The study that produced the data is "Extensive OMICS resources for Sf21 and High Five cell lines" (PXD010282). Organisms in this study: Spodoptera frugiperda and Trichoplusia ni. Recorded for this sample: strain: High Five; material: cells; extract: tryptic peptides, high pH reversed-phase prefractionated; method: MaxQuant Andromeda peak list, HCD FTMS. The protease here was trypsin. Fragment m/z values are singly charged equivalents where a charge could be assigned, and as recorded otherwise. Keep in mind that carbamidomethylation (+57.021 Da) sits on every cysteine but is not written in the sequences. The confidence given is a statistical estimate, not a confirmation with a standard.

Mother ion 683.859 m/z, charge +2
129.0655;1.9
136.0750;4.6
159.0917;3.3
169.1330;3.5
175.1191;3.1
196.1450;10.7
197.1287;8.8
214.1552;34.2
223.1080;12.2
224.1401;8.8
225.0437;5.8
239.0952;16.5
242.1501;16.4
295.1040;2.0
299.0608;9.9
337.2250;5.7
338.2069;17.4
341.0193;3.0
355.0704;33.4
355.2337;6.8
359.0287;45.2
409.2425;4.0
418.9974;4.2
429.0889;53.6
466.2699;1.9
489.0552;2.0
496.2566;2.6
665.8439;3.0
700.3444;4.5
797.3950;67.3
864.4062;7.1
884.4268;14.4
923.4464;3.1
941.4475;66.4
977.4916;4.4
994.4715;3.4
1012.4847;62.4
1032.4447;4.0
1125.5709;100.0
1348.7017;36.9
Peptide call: QILAGSPGFSSFR, confident, 99%
Theoretical neutral mass: 1365.7041 Da | Cleavages seen: 8 of 12 | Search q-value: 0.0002 | From protein: Erythroid differentiation-related factor 1 (LOC113495431, A0A7E5VNQ5) | Residues: 66-78 | Species: Trichoplusia ni | Observed mass: 1365.703 Da | Residues whose order the peaks leave open: Q1-I2, G8-F9, S10-F12
What each peak is: y(1) at 175.1191, y(4) at 496.2566, y(6) at 700.3444, y(7) at 797.3950, y(8) at 884.4268, y(9) at 941.4475, y(10) at 1012.4847, y(11) at 1125.5709, b(2) at 242.1501, b(3) at 355.2337, y(9)-H2O at 923.4464, y(10)-H2O at 994.4715, b(2)-H2O at 224.1401, b(3)-H2O at 337.2250, b(3)-NH3 at 338.2069, b(4)-NH3 at 409.2425, b(5)-NH3 at 466.2699, a(2) at 214.1552, internal AG at 129.0655